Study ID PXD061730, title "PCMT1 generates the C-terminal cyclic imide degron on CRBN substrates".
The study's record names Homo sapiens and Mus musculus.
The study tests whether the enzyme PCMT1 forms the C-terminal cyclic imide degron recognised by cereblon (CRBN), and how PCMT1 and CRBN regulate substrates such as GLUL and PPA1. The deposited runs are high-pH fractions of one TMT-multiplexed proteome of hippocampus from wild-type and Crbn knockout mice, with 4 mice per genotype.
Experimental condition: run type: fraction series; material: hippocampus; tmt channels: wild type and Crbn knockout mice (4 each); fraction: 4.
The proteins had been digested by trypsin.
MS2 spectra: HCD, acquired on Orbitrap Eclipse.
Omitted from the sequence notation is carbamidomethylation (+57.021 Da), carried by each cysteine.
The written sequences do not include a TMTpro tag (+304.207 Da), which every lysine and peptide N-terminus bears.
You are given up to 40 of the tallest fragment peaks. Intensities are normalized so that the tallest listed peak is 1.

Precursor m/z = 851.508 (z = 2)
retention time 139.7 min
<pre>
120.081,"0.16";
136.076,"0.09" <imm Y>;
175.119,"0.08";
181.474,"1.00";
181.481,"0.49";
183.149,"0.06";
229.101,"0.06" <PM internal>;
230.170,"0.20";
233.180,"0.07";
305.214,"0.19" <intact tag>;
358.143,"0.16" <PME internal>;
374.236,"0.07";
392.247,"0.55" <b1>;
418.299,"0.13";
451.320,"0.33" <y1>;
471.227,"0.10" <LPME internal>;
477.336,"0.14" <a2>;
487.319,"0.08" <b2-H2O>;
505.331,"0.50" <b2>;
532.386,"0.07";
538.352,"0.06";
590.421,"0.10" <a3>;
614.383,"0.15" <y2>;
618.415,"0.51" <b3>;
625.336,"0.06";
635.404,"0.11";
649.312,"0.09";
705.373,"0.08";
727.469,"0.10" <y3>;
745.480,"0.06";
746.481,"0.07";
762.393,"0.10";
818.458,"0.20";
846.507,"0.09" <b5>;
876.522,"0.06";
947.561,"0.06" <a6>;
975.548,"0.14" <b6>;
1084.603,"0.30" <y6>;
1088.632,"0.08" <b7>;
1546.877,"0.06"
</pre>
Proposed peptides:
* SILPMELYK 99%
Modified residues: only the fixed ones; Bonds covered: 7 of 8; Cleavage: one end was not made by the enzyme; Order taken from the database: P4-M5